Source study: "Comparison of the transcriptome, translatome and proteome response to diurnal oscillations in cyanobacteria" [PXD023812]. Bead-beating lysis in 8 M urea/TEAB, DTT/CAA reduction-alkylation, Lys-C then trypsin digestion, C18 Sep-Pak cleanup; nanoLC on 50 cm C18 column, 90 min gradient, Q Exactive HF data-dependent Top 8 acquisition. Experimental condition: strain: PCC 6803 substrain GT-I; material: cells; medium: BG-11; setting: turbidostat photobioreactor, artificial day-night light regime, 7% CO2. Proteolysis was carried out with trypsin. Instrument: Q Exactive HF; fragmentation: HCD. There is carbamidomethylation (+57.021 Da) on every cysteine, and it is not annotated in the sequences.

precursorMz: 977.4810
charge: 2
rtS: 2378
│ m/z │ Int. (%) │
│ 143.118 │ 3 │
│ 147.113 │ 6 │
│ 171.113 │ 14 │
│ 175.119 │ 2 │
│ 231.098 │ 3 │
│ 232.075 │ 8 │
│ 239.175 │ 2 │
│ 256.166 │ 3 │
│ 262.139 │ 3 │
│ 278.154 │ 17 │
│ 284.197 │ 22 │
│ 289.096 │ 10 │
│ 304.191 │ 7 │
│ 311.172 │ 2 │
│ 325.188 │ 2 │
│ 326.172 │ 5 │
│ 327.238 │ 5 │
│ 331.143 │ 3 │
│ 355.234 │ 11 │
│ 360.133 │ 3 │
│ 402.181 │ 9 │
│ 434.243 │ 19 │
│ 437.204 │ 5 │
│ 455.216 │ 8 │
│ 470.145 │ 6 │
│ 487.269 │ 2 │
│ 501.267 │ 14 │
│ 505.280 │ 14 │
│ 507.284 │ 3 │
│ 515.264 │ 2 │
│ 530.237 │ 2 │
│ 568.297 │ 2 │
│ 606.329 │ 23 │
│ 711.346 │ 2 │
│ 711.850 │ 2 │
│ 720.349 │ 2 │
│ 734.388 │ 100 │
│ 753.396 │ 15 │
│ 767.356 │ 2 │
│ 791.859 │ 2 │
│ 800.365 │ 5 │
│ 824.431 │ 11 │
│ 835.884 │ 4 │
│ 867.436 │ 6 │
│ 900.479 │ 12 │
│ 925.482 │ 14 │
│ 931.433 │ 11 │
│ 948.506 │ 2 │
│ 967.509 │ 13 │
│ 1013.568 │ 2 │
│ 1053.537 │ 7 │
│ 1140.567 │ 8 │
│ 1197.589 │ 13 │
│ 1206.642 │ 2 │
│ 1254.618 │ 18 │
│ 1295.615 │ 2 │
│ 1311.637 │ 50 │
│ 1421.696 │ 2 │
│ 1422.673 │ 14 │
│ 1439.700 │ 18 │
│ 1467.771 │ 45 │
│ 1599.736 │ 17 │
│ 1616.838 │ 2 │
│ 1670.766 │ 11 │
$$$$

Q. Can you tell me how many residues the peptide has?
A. Residues: 20.

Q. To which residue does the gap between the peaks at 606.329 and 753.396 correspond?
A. The gap comes to 147.067. The residue that fits is phenylalanine (F), residue mass 147.068.

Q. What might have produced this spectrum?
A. VAIACQGGGSQTAFTAGVMK (prob. 0.99)

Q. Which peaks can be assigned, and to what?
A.
m/z 143.12: a2
m/z 147.11: y1
m/z 171.11: b2
m/z 232.08: internal AC
m/z 256.17: internal AIA
m/z 278.15: y2
m/z 284.20: b3
m/z 289.10: internal CQ
m/z 327.24: a4
m/z 355.23: b4
m/z 360.13: internal ACQ
m/z 434.24: y4
m/z 487.27: a5
m/z 505.28: y5
m/z 515.26: b5
m/z 606.33: y6
m/z 711.35: y15-H2O++
m/z 711.85: y15-H2O++ 13C
m/z 720.35: y15++
m/z 753.40: y7
m/z 791.86: y16-NH3++
m/z 800.37: y16++
m/z 824.43: y8
m/z 835.88: y17++
m/z 925.48: y9
m/z 1053.54: y10
m/z 1140.57: y11
m/z 1197.59: y12
m/z 1254.62: y13
m/z 1311.64: y14
m/z 1421.70: y15-H2O
m/z 1422.67: y15-NH3
m/z 1439.70: y15
m/z 1599.74: y16
m/z 1670.77: y17

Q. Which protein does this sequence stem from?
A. Slr0060 protein (slr0060, Q55151), residues 5 to 24.

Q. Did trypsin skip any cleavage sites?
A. No, none.

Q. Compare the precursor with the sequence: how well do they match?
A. Compared with the calculated m/z (977.4797), the error amounts to +1.3 ppm.